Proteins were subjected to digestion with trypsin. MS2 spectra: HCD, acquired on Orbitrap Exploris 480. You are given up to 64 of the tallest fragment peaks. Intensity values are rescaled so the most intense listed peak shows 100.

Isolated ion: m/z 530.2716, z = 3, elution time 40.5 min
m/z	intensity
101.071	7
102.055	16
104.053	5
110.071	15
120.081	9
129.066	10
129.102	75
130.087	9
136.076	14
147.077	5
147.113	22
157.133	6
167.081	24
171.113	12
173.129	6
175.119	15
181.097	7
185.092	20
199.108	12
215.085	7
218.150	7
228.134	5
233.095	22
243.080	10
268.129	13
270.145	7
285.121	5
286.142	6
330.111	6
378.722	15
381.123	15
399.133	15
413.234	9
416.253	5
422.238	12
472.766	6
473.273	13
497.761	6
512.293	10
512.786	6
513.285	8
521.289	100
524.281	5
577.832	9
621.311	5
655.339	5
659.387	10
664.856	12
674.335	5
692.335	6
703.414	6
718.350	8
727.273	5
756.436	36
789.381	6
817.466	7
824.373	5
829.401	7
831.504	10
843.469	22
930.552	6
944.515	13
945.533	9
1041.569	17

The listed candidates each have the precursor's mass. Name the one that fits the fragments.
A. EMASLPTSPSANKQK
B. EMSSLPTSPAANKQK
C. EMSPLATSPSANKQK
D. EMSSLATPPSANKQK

Candidate B, EMSSLPTSPAANKQK.

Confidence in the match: 99%
Labelled peaks: {"101.07": "imm(Q)", "102.06": "a1", "104.05": "imm(M)", "129.10": "y1-H2O", "130.09": "y1-NH3", "147.11": "y1", "167.08": "int. SP-H2O", "171.11": "int. PT-CO", "181.10": "int. PT-H2O", "185.09": "int. SP", "199.11": "int. PT", "233.10": "a2", "243.08": "b2-H2O", "268.13": "int. PTS-H2O", "286.14": "int. PTS", "330.11": "b3-H2O", "378.72": "y7^2+", "413.23": "y8-H2O^2+", "422.24": "y8^2+", "472.77": "y9^2+", "521.29": "y10^2+", "577.83": "y11^2+", "659.39": "y6", "664.86": "y13^2+", "756.44": "y7", "843.47": "y8", "944.52": "y9", "1041.57": "y10"}